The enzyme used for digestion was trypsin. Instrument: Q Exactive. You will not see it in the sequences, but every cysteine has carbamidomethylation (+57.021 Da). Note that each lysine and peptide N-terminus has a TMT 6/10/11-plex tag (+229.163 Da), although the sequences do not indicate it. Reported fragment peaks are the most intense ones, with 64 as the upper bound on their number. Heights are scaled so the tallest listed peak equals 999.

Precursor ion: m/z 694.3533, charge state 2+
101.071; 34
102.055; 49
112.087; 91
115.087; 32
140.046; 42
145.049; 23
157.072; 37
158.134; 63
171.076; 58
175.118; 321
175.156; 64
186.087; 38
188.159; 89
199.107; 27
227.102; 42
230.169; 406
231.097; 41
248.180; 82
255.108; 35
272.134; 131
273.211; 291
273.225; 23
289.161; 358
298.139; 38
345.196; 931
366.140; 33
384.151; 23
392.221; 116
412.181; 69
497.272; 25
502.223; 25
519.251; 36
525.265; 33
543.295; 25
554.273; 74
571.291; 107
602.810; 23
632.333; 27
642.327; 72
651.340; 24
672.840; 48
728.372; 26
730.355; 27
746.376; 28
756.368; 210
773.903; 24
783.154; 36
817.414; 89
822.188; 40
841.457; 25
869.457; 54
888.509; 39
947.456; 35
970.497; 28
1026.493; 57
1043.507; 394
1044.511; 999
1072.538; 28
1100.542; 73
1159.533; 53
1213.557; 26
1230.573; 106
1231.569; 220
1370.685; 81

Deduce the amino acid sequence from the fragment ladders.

Precursor m/z 694.3533 at 2+ works out to 1386.692 Da neutral mass.

y series | from C-terminus | start H2O + H+ (19.018):
y1 175.118: +156.100 = R
y2 289.161: +114.043 = N
y4 519.251: +230.090 = a gap, perhaps E + T, or M + V
y5 632.333: +113.082 = L/I
y6 746.376: +114.043 = N
y7 817.414: +71.038 = A
y9 1043.507: +226.093 = a gap, perhaps E + P
Gap from the last y ion to MH+: 344.19 = D with the terminal +229.16

Take a proton (1.007) as the start and read the b series from the N-terminus:
b1 345.196: +344.189 = D with the terminal +229.16
b3 571.291: +226.095 = a gap, perhaps E + P
b4 642.327: +71.036 = A
b5 756.368: +114.041 = N
b6 869.457: +113.089 = L/I
b7 970.497: +101.040 = T
Spacing between the final b ion and MH+ minus water: 399.19 = residues not identified by this step

Between the cleavages of b 970.497 and y 289.161, by the precursor mass: 129.05 = E

Reading, N- to C-terminus: D<gap 226.095>ANLTENR (unresolved stretches are given as masses). L is written for L/I.

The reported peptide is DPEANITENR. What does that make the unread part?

PE accounts for the 226.095 gap (calc. 226.095).
Its calculated mass is 1386.694 Da, and the precursor gives 1386.692.

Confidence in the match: 99%
Fragment assignments: 175.118: y1; 289.161: y2; 519.251: y4; 632.333: y5; 746.376: y6; 817.414: y7; 1043.507: y9; 345.196: b1; 571.291: b3; 642.327: b4; 756.368: b5; 869.457: b6; 970.497: b7; 272.134: y2-NH3; 502.223: y4-NH3; 728.372: y6-H2O; 543.295: a3; 841.457: a6; 186.087: internal AN; 199.107: internal PE-CO; 227.102: internal PE; 231.097: internal TE; 298.139: internal PEA; 412.181: internal PEAN; 525.265: internal PEANI; 102.055: Imm-E; 112.087: Imm-R-NH3; 230.169: whole tag